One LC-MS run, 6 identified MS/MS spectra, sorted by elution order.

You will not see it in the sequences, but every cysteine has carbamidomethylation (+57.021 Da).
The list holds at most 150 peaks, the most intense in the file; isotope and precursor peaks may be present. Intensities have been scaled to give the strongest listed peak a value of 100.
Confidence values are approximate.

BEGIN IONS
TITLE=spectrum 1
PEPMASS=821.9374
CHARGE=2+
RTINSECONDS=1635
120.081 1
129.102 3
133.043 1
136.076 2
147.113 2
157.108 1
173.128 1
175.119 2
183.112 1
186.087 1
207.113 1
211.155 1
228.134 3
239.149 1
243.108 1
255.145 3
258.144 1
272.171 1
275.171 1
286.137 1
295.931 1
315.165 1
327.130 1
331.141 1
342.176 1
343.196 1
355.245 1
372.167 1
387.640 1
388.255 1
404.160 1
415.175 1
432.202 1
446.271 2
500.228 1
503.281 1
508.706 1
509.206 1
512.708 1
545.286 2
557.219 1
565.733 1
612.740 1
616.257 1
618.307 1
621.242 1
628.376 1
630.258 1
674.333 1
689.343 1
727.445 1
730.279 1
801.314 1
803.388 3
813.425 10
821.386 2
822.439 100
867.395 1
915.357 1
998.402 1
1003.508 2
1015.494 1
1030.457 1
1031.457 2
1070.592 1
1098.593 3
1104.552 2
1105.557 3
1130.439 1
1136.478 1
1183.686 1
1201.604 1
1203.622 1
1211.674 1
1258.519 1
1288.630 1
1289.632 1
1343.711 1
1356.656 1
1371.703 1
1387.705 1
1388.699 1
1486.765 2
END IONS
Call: RVVSSVVQNELCPR
ID confidence: near certain, 99%
Other candidates: none
Calculated mass: 1641.8621 Da
Observed mass: 1641.860 Da
Annotation:
- 813.425: precursor-NH3²⁺
- 255.145: y2-NH3
- 1098.593: b10
- 1486.765: y13
- 545.286: y4
- 175.119: y1
- 272.171: y2
- 1371.703: b12
- 157.108: y1-H2O
- 727.445: b7
- 415.175: y3-NH3
- 1211.674: b11
- 1015.494: y8
- 239.149: b2-NH3
- 133.043: imm C(cam)
- 674.333: y5
- 1289.632: y11 13C
- 628.376: b6
- 1388.699: y12 13C
- 1343.711: a12
- 1387.705: y12
- 1201.604: y10
- 1288.630: y11
- 1070.592: a10
- 342.176: VQN internal
- 1183.686: a11
- 355.245: b3
- 432.202: y3

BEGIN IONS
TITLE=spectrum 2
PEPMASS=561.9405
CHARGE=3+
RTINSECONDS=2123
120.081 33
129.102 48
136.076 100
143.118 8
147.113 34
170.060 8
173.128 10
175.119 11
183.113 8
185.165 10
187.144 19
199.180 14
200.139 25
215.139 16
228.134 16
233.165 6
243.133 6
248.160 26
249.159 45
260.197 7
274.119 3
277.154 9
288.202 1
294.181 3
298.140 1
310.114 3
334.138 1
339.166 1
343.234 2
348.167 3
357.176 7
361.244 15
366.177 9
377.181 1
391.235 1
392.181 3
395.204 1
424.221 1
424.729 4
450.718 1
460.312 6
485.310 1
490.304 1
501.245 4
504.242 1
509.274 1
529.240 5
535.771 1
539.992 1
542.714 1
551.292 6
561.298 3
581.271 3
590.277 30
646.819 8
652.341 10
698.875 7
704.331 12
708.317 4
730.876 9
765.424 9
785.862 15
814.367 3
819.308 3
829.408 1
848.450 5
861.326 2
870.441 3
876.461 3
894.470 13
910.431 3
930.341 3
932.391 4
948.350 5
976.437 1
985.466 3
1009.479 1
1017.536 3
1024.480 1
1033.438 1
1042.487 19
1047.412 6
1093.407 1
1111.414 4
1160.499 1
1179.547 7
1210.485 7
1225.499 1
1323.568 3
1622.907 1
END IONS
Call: LYDIHGDCSYVLTK
ID confidence: near certain, 99%
Other candidates: none
Calculated mass: 1682.7974 Da
Observed mass: 1682.800 Da
Annotation:
- 136.076: imm Y
- 129.102: y1-H2O
- 249.159: a2
- 147.113: y1
- 590.277: y10²⁺
- 248.160: y2
- 187.144: LT-CO internal
- 1042.487: y9
- 215.139: LT internal
- 785.862: y13²⁺
- 361.244: y3
- 704.331: y12²⁺
- 366.177: DIH internal
- 277.154: b2
- 646.819: y11²⁺
- 1179.547: y10
- 460.312: y4
- 529.240: YDIH internal
- 985.466: y8
- 1323.568: b11
- 310.114: HGD internal
- 392.181: b3
- 814.367: b7
- 581.271: y10-H2O²⁺
- 870.441: y7
- 343.234: y3-H2O
- 1024.480: y9-H2O

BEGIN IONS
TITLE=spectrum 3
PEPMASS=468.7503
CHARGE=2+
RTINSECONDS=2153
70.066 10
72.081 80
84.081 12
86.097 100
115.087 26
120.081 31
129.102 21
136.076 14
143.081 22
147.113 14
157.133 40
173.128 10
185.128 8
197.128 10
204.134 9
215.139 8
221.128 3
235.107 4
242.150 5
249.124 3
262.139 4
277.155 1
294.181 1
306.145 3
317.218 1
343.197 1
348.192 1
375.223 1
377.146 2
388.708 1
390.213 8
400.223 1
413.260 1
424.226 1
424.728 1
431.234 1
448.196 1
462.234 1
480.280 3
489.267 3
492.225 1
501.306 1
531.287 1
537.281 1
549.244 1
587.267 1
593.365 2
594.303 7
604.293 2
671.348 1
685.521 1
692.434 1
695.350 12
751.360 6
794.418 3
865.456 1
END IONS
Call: AAVTGFWGK
ID confidence: near certain, 99%
Other candidates: none
Calculated mass: 935.4865 Da
Observed mass: 935.486 Da
Annotation:
- 72.081: imm V
- 120.081: imm F
- 115.087: a2
- 143.081: b2
- 129.102: y1-H2O
- 147.113: y1
- 84.081: imm K-NH3
- 695.350: y6
- 204.134: y2
- 390.213: y3
- 594.303: y5
- 242.150: b3
- 794.418: y7
- 306.145: TGF internal
- 492.225: TGFW internal
- 537.281: y4
- 343.197: b4
- 424.728: y8-H2O²⁺ 13C
- 424.226: y8-H2O²⁺
- 388.708: y7-H2O²⁺
- 400.223: b5
- 448.196: GFWG internal
- 865.456: y8

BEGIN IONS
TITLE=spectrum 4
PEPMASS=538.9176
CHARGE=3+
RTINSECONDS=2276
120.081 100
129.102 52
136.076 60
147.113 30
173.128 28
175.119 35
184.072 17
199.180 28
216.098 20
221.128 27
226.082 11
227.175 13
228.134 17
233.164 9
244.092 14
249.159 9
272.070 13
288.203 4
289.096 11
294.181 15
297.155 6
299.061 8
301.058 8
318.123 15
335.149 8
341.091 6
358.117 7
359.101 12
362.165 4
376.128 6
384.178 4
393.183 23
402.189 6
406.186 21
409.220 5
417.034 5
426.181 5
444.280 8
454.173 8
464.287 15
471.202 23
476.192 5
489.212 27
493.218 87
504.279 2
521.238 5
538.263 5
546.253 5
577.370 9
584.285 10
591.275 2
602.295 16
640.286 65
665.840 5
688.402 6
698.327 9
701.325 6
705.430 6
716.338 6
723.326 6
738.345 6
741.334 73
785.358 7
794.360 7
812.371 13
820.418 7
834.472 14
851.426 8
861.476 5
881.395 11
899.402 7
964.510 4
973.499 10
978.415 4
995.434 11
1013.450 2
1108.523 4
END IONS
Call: QCSIINSATFSACR
ID confidence: near certain, 99%
Other candidates: none
Calculated mass: 1613.7290 Da
Observed mass: 1613.731 Da
Annotation:
- 120.081: imm F
- 493.218: y4
- 741.334: y6
- 640.286: y5
- 175.119: y1
- 199.180: II-CO internal
- 489.212: b4
- 471.202: b4-H2O
- 406.186: y3
- 228.134: IN internal
- 602.295: b5
- 318.123: y2-NH3
- 227.175: II internal
- 272.070: b2-NH3
- 812.371: y7
- 359.101: b3-NH3
- 995.434: y9-H2O
- 289.096: b2
- 881.395: y8-H2O
- 584.285: b5-H2O
- 698.327: b6-H2O
- 335.149: y2
- 785.358: b7-H2O
- 358.117: b3-H2O
- 899.402: y8
- 794.360: y7-H2O
- 716.338: b6
- 376.128: b3
- 723.326: y6-H2O
- 476.192: y4-NH3
- 362.165: y6-H2O²⁺
- 1108.523: y10-H2O
- 1013.450: y9

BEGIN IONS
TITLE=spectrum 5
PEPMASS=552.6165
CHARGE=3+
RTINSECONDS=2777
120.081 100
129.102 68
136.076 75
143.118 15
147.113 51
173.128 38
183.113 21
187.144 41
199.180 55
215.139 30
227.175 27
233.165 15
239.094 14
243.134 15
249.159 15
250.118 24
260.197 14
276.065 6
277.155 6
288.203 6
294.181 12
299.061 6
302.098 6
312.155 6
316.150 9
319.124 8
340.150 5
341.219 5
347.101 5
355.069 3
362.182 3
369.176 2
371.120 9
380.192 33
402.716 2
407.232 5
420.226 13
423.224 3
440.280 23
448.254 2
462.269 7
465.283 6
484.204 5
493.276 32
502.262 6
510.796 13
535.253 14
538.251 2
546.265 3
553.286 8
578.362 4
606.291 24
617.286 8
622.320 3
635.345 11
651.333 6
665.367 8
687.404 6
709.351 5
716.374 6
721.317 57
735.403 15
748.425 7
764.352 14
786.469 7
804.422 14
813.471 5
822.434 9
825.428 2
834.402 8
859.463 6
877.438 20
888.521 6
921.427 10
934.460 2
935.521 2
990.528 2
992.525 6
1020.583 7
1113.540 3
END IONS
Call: IHELLESLDADCIK
ID confidence: near certain, 98%
Other candidates: none
Calculated mass: 1654.8236 Da
Observed mass: 1654.828 Da
Annotation:
- 129.102: y1-H2O
- 721.317: y6
- 147.113: y1
- 380.192: b3
- 493.276: b4
- 606.291: y5
- 735.403: b6
- 535.253: y4
- 804.422: b7-H2O
- 260.197: y2
- 420.226: y3
- 921.427: y8
- 822.434: b7
- 316.150: SLD internal
- 834.402: y7
- 302.098: DAD internal
- 465.283: a4
- 347.101: ADC internal
- 362.182: b3-H2O
- 935.521: b8
- 402.716: b7-H2O²⁺

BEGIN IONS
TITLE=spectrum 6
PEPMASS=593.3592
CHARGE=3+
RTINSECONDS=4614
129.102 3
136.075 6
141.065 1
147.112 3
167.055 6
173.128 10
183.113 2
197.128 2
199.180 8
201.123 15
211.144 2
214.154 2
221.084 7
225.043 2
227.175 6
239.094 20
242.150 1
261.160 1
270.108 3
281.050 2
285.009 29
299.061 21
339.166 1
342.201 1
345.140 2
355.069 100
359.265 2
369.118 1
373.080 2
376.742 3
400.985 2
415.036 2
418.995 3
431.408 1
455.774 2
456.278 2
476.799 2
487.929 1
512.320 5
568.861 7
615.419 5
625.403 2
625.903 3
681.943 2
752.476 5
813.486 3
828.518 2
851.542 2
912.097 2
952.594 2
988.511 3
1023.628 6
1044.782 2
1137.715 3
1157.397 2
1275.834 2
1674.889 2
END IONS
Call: ASEQILLATVHTLLLR
ID confidence: very likely, 90%
Other candidates: none
Calculated mass: 1777.0462 Da
Observed mass: 1777.056 Da
Annotation:
- 568.861: y10²⁺
- 1023.628: y9
- 752.476: y6
- 512.320: y9²⁺
- 615.419: y5
- 270.108: b3-H2O
- 376.742: y6²⁺
- 625.903: y11²⁺ 13C
- 681.943: y12²⁺
- 952.594: y8
- 625.403: y11²⁺
- 851.542: y7
- 476.799: y8²⁺
- 141.065: b2-H2O

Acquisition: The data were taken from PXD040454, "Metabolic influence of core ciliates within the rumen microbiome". Source organism: Capra hircus. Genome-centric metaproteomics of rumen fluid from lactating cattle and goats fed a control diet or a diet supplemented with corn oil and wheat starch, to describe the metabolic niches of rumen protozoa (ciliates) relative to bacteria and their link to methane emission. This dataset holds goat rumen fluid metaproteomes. The sample: material: rumen fluid. Digestion protease: trypsin. The measurements were made on Q Exactive HF.